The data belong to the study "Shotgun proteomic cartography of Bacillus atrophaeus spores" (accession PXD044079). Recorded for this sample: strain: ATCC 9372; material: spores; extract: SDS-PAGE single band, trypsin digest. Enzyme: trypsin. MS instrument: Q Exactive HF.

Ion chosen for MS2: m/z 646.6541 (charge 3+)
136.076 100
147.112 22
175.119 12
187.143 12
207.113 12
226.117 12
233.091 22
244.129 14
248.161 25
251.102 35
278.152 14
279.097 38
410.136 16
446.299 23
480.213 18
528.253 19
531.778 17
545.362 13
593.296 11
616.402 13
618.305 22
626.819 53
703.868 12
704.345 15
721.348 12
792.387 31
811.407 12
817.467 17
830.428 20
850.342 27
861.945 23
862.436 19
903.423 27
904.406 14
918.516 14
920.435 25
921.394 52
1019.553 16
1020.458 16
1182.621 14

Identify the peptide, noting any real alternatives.
* YDFSDKYTTSNAVVVTK: 99%

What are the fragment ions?
147.112 [y1 +K] | 248.161 [y2 +T] | 446.299 [y4 +VV] | 545.362 [y5 +V] | 616.402 [y6 +A] | 817.467 [y8 +SN] | 918.516 [y9 +T] | 1019.553 [y10 +T] | 1182.621 [y11 +Y] | 830.428 [y15(2+)] | 279.097 [b2 +YD] | 251.102 [a2] | 136.076 [imm. Y]
Probably mixed in: KADEAYGDAVQAQISDMK (3+), giving 278.152 [y2] | 480.213 [y4] | 593.296 [y5] | 721.348 [y6] | 792.387 [y7] | 921.394 [b9] | 1020.458 [b10]